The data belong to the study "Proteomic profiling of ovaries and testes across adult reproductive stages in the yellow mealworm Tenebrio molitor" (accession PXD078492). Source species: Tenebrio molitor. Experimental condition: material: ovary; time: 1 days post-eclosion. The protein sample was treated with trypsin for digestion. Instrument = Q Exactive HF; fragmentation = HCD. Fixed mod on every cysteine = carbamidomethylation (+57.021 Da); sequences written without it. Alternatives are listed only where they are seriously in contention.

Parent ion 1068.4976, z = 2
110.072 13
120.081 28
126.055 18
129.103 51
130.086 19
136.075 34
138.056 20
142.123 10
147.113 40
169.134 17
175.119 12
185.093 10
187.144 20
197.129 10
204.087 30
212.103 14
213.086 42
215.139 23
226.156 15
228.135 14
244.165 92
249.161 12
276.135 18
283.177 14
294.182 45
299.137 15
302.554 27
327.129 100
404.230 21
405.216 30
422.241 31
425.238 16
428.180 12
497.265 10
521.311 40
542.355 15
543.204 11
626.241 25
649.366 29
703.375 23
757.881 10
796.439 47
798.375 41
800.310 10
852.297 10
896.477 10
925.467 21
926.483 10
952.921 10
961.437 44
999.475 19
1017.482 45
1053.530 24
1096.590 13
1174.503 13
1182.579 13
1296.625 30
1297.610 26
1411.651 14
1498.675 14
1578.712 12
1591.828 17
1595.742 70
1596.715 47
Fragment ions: 147.113: y1, 294.182: y2, 422.241: y3, 521.311: y4, 649.366: y5, 796.439: y6, 925.467: y7, 1053.530: y8, 1182.579: y9, 1296.625: y10, 1411.651: y11, 1498.675: y12, 1595.742: y13, 798.375: y13²⁺, 961.437: y16²⁺, 215.139: b2, 129.103: y1-H2O, 130.086: y1-NH3, 404.230: y3-H2O, 405.216: y3-NH3, 1578.712: y13-NH3, 952.921: y16-NH3²⁺, 197.129: b2-H2O, 187.144: a2, 185.093: internal-PS, 212.103: internal-NP, 213.086: internal-PD, 228.135: internal-QV, 276.135: internal-FQ, 299.137: internal-NPS, 327.129: internal-PDN, 428.180: internal-TPDN, 543.204: internal-PSDNE, 626.241: internal-PDNPSD, 120.081: imm(F)
Top hit: ITPDNPSDNEQEFQVQFK (0.99)
Mods: none
Chemical formula: C93H138N24O34
Calculated monoisotopic mass: 2134.9807 Da
Mass error: -0.0 ppm
Explained intensity: 62%
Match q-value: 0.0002
Order not fixed by the main ion series: I1-T2, P3-N5